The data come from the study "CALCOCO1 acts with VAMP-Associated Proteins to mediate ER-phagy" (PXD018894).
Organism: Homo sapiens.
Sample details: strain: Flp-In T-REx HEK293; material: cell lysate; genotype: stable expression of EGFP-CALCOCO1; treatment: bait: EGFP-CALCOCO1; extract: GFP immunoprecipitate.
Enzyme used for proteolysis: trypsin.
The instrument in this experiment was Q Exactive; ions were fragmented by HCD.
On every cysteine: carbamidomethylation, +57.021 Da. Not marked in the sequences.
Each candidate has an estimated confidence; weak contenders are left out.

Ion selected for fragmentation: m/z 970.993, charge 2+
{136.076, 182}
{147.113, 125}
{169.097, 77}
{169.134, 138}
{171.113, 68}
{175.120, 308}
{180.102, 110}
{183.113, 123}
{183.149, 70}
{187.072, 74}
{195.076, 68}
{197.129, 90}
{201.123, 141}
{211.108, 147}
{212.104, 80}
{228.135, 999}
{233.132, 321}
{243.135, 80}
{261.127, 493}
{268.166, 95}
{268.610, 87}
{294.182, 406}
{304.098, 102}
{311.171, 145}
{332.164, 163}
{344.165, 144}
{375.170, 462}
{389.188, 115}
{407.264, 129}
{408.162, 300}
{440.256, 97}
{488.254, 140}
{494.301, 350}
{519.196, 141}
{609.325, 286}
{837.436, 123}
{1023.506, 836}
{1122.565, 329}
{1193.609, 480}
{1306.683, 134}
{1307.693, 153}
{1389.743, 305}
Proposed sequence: VQM(+15.99)IM(+15.99)LAVGEVEDSIFK (confidence 99%)
Mods: oxidation on M3 and oxidation on M5; Matched intensity: 76%; Bonds covered: 13 of 16; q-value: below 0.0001; Source protein: 5'-3' exoribonuclease 2 (XRN2, Q9H0D6); Location: 389-405; Species: Homo sapiens; Measured neutral mass: 1939.971 Da; Residues the ladder does not order: V1-Q2, G9-E10, V11-E12
Fragment annotation: [(147.11, "y1"), (294.18, "y2"), (407.26, "y3"), (494.30, "y4"), (609.33, "y5"), (837.44, "y7"), (1023.51, "y9"), (1122.57, "y10"), (1193.61, "y11"), (1306.68, "y12"), (228.14, "b2"), (375.17, "b3"), (488.25, "b4"), (211.11, "b2-17"), (311.17, "b3-64"), (171.11, "int AV"), (183.11, "int SI-18"), (187.07, "int GE"), (201.12, "int SI"), (233.13, "int M(+15.99)I-28"), (261.13, "int M(+15.99)I"), (332.16, "int M(+15.99)LA"), (389.19, "int QM(+15.99)I"), (408.16, "int M(+15.99)IM(+15.99)"), (1307.69, "y12 isotope")]